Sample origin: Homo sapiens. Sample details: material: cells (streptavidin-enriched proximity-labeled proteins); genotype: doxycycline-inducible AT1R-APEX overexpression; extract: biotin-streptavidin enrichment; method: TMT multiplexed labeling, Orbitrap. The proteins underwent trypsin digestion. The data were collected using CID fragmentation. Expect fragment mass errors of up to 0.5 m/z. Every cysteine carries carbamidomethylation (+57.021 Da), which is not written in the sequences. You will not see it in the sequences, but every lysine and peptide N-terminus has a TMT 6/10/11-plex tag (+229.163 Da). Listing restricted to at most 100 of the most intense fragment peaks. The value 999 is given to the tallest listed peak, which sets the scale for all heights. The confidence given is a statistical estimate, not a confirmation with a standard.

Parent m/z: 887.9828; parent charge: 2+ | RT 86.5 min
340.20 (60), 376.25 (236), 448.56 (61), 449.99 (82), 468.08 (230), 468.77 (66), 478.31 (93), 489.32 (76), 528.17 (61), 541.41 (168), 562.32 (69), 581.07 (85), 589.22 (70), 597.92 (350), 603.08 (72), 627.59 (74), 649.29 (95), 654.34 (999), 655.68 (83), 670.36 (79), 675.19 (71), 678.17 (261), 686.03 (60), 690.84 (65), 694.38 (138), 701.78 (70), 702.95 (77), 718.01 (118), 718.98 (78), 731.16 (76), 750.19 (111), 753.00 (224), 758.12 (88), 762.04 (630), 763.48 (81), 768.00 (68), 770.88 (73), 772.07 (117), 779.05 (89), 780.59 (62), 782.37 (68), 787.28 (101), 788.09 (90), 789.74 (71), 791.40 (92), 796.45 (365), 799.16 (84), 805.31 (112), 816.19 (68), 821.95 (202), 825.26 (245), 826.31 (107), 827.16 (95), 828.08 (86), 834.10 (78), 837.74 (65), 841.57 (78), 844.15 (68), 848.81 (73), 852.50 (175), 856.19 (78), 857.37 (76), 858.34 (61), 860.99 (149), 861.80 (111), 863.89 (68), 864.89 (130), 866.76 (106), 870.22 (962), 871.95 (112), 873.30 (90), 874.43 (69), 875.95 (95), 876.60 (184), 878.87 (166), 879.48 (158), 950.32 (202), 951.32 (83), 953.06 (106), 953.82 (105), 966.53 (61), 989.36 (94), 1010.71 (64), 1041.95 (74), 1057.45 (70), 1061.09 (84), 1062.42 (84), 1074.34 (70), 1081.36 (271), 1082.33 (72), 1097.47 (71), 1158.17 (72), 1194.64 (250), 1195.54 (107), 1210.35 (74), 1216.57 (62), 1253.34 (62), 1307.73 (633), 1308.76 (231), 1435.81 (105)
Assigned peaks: y3 +SSF = 340.20 | y4 +Q = 468.08 | y5 +I = 581.07 | y6 +L = 694.38 | y8 +QQ = 950.32 | y9 +F = 1097.47 | y10 +L = 1210.35 | b2 +TF = 478.31 | b4 +SL = 678.17 | b5 +F = 825.26 | b7 +QQ = 1081.36 | b8 +L = 1194.64 | b9 +I = 1307.73 | b10 +Q = 1435.81 | y4-H2O or a2 = 449.99 | parent-H2O 2+ = 878.87 | b5 13C = 826.31 | y8 13C = 951.32 | b7 13C = 1082.33 | b8 13C = 1195.54 | b9 13C = 1308.76
Peptide call: TFSLFQQLIQSSF (prob. 99%)
Molecular formula: C81[13C]4H128N17[15N]O23
Explained intensity: 26%
Bonds covered: 8 of 12
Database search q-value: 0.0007
From protein: Signal transducer and activator of transcription 1-alpha/beta (STAT1, P42224)
Residues: 305-317